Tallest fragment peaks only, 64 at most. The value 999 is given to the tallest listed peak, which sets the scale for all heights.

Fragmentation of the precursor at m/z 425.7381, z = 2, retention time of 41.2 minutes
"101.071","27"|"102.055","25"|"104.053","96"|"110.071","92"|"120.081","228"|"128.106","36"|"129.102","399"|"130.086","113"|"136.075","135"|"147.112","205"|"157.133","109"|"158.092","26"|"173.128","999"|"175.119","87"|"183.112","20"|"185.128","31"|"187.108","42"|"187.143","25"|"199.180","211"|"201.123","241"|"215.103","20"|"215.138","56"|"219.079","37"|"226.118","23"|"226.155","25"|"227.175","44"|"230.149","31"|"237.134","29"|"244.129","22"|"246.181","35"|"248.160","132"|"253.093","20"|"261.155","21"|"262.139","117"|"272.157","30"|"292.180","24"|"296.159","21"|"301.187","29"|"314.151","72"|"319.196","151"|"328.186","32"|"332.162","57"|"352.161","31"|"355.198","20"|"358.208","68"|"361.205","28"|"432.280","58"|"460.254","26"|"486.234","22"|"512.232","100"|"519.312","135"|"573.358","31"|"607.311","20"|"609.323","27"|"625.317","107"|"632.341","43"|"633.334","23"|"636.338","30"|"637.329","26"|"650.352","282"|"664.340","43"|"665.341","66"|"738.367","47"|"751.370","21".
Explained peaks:
  104.053 M immonium
  129.102 y1-H2O
  130.086 y1-NH3
  147.112 y1
  157.133 internal IA-CO
  173.128 a2
  183.112 b2-H2O
  185.128 internal IA
  201.123 b2
  219.079 internal MS
  230.149 y2-H2O
  248.160 y2
  272.157 internal SIA
  301.187 y3-H2O
  314.151 b3-H2O
  319.196 y3
  332.162 b3
  432.280 y4
  519.312 y5
  632.341 y6-H2O
  650.352 y6
Top candidate: SLMSIATK
Confidence in the match: very high, 99%
Other possibilities: none
Theoretical neutral mass: 849.4630 Da | Share of listed intensity explained: 60% | Backbone bonds with an ion: 6 of 7 | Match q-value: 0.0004 | Species: Drosophila melanogaster | Observed mass: 849.462 Da

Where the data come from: Material from Drosophila melanogaster was analysed. Proteolysis was carried out with trypsin. Which instrument and fragmentation? Q Exactive and HCD.